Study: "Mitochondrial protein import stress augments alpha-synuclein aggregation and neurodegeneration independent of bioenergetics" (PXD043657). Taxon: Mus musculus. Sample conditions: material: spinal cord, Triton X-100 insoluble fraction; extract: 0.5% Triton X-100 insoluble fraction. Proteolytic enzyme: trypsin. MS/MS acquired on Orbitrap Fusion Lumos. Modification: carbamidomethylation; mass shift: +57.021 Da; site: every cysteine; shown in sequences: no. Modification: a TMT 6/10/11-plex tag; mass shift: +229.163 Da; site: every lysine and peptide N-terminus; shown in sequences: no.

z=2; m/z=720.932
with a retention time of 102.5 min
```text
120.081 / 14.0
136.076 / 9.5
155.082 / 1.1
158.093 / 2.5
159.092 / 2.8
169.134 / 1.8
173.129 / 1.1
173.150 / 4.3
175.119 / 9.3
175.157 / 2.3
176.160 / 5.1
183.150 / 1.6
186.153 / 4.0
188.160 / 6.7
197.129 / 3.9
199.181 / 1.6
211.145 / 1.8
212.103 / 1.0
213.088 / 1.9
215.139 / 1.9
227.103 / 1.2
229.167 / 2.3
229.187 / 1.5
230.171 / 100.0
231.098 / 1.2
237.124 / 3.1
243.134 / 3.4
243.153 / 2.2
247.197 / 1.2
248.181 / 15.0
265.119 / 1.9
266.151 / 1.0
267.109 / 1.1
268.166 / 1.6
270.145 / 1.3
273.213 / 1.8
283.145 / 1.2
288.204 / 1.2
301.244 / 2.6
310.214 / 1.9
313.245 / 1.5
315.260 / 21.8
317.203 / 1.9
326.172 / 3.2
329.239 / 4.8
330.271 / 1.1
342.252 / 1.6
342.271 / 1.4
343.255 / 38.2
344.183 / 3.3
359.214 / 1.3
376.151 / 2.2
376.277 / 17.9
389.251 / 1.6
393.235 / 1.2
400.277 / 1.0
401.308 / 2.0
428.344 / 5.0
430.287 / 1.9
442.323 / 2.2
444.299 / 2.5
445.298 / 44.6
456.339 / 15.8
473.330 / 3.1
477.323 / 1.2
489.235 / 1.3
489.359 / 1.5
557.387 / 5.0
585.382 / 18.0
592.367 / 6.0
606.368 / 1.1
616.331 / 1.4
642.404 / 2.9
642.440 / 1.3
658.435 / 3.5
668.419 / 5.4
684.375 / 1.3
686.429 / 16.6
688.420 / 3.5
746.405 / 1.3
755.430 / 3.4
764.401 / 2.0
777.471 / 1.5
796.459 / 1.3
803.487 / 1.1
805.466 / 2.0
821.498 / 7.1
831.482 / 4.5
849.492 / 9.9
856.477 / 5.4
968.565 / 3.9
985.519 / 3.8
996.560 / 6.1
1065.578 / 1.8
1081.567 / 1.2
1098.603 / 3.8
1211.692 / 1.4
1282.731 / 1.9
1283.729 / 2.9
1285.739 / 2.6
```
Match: LIETYFS(-h2o)K
Estimated confidence: 90%
PTMs: dehydration on S7 | Elemental formula: C64[13C]8H111N11[15N]2O17 | Share of listed intensity explained: 72% | Backbone bonds with an ion: 7 of 7 | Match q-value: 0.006 | Protein: Myelin proteolipid protein (Plp1, P60202) | Position in protein: 46-53 | Species: Mus musculus
Peak labels:
| m/z | ion |
|---|---|
| 120.081 | immonium F |
| 136.076 | immonium Y |
| 213.088 | ET-H2O internal |
| 215.139 | IE-CO internal |
| 230.171 | cleaved tag |
| 231.098 | ET internal |
| 237.124 | TY-CO internal |
| 243.134 | IE internal |
| 265.119 | TY internal |
| 315.260 | a1 |
| 326.172 | IET-H2O internal |
| 343.255 | b1 |
| 344.183 | IET internal |
| 376.277 | y1 |
| 428.344 | a2 |
| 445.298 | y2 |
| 456.339 | b2 |
| 557.387 | a3 |
| 585.382 | b3 |
| 592.367 | y3 |
| 658.435 | a4 |
| 668.419 | b4-H2O |
| 686.429 | b4 |
| 755.430 | y4 |
| 821.498 | a5 |
| 831.482 | b5-H2O |
| 849.492 | b5 |
| 856.477 | y5 |
| 968.565 | a6 |
| 985.519 | y6 |
| 996.560 | b6 |
| 1065.578 | b7 |
| 1098.603 | y7 |